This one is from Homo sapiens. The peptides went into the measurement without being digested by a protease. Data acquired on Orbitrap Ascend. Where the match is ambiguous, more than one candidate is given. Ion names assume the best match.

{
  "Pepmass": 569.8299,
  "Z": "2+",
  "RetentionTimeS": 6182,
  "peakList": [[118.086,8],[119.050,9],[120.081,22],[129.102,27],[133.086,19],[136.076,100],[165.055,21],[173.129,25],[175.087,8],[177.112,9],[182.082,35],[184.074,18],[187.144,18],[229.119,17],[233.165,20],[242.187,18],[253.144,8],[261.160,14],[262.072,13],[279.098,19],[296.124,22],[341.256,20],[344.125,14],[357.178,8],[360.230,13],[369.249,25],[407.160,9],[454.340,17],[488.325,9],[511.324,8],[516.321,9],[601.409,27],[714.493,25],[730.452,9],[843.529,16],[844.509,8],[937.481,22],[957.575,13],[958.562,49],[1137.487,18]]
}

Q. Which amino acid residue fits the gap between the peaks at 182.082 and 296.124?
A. Delta = 114.042; match: asparagine (N) (residue mass 114.043).

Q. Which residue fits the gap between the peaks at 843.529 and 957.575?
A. The gap is 114.046, which matches asparagine (N), residue mass 114.043.

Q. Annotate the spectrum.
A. 120.081 F immonium, 136.076 Y immonium, 182.082 y1, 233.165 internal IF-CO, 242.187 b2, 261.160 internal IF, 279.098 y2-NH3, 296.124 y2, 341.256 b3, 357.178 internal LEN, 360.230 internal VIF, 407.160 y3-H2O, 454.340 b4, 488.325 internal KVIF, 601.409 b5, 714.493 b6, 843.529 b7, 957.575 b8

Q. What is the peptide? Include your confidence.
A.
- LKVIFLENY - confident

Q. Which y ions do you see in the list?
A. y1 and y2.

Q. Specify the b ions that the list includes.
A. b2, b3, b4, b5, b6, b7 and b8.

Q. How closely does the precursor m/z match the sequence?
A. With a calculated m/z of 569.8290, the error comes to +1.6 ppm.

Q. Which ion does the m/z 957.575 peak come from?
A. m/z 957.575: b8, the first 8 residues (LKVIFLEN), charge 1+.